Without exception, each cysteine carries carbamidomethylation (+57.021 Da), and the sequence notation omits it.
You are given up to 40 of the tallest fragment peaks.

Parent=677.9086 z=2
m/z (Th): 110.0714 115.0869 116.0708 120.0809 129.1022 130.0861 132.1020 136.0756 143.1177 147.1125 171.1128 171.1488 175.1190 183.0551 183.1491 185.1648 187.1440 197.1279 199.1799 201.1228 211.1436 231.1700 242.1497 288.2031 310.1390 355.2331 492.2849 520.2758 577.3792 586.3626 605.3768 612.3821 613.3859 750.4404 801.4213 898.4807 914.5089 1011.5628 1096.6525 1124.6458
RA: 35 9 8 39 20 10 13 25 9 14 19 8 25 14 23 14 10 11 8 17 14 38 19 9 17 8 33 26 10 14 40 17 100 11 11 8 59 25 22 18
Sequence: LGALLHPPDPIVI - 0.99
Mods: none | Monoisotopic mass: 1353.8020 Da | Mass error: +0.5 ppm | Peptide ends: one end was not made by the enzyme
Marked peaks:
y1 +I: 132.10
y2 +V: 231.17
y7: 750.44
b2 +LG: 171.11
b3 +A: 242.15
b4 +L: 355.23
b6 +LH: 605.38
b9 +PPD: 914.51
b10 +P: 1011.56
b11 +I: 1124.65
a2: 143.12
a6: 577.38
a11: 1096.65
int(PPD): 310.14
int(PPDPI): 520.28
imm H: 110.07

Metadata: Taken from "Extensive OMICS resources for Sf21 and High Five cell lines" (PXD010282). Organisms in this study: Spodoptera frugiperda and Trichoplusia ni. Sample conditions: strain: Sf21; material: cells; extract: tryptic peptides, high pH reversed-phase prefractionated; method: MaxQuant Andromeda peak list, HCD FTMS. Digestion of the proteins employed trypsin. Multiply charged fragments may be listed at their singly charged m/z, since the data were charge-deconvoluted.